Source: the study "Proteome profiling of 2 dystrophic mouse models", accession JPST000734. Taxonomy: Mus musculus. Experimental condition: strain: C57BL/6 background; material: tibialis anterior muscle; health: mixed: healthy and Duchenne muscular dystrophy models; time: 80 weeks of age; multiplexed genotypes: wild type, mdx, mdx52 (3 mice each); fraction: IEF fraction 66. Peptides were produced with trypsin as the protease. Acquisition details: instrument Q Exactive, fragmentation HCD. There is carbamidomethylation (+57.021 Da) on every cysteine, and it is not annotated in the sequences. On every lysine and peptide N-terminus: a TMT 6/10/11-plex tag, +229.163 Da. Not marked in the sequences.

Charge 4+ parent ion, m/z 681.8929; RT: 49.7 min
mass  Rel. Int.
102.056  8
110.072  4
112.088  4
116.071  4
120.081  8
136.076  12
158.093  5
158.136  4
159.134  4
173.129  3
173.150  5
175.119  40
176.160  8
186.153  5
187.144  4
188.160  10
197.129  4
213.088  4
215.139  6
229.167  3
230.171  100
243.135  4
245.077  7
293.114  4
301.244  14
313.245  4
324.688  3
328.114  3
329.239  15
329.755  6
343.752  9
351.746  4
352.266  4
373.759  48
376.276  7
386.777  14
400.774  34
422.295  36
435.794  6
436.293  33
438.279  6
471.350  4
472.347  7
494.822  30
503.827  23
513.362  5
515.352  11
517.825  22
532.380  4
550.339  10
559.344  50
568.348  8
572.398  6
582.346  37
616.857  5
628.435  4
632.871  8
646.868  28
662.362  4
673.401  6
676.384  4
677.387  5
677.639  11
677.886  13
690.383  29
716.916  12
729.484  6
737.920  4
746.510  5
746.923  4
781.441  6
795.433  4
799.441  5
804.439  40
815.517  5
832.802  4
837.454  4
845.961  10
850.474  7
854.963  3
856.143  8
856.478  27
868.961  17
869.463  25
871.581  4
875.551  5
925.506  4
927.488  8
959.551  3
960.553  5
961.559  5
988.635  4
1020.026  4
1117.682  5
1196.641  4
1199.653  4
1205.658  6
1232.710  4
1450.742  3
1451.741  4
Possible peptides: {"VKNAYEESLDQ[Deamidated]LETLKR": "99%"}
PTMs: deamidation on Q11
Molecular formula: C112[13C]12H205N26[15N]3O38
Order not fixed by the main ion series: T14-L15
Peak identities:
230.171,cleaved tag
559.344,y7^2
373.759,y4^2
804.439,b10^2
175.119,y1
582.346,b6^2
400.774,b3^2
436.293,b4^2
494.822,y6^2
690.383,b8^2
646.868,b7^2
869.463,b11^2 13C
517.825,b5^2
868.961,b11^2
329.239,b1
301.244,a1
677.886,parent-NH3^4 13C
716.916,y10^2
136.076,imm Y
515.352,y2-NH3
677.639,parent-NH3^4
550.339,y7-H2O^2
845.961,y12^2
343.752,b2^2
102.056,imm E
927.488,y13^2
245.077,int DQ[Deamidated]
729.484,y4-NH3
673.401,y9^2
781.441,y11^2
215.139,int TL
438.279,y5^2
572.398,int TLK
799.441,y16^3
616.857,y8^2
677.387,parent-H2O^4
1117.682,y7
158.093,y1-NH3
875.551,y5
746.510,y4
988.635,y6
1232.710,y8
746.923,b9^2
112.088,imm R-NH3
532.380,y2
737.920,b9-H2O^2
197.129,int TL-H2O
243.135,int Q[Deamidated]L
187.144,int TL-CO
795.433,b10-H2O^2
293.114,int YE
871.581,b4
925.506,b12^2
628.435,y3-NH3
471.350,int LK
1020.026,y15^2